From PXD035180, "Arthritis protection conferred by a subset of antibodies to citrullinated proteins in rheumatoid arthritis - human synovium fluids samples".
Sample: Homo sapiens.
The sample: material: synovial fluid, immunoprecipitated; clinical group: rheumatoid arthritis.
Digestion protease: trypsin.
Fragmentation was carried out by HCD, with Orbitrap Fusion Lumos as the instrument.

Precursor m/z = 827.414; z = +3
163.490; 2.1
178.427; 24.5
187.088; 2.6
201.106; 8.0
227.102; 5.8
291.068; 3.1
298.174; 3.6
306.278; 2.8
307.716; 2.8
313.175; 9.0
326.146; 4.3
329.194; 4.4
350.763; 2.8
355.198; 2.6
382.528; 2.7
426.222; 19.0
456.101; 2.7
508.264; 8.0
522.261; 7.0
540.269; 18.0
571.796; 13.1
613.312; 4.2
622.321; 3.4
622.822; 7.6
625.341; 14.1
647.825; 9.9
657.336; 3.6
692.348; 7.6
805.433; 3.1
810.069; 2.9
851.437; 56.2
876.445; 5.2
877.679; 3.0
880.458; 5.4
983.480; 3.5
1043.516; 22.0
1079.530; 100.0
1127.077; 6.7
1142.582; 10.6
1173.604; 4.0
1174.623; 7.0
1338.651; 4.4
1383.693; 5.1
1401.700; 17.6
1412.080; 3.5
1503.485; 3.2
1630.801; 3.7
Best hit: [Carbamyl]-GQPLSPEKYVTSAPMPEPQAPGR, probability 0.35
Peaks accounted for:
- int PE, 227.102
- int PLS, 298.174
- y6(2+), 313.175
- b3, 326.146
- y3, 329.194
- int PEK, 355.198
- y8(2+), 426.222
- b9(2+), 522.261
- y10(2+), 540.269
- b10(2+), 571.796
- b11-18(2+), 613.312
- b11(2+), 622.321
- y6, 625.341
- b13-18(2+), 692.348
- y8, 851.437
- b8, 880.458
- b9, 1043.516
- y10, 1079.530
- b10, 1142.582
- y13, 1338.651
- b13-18, 1383.693
- b13, 1401.700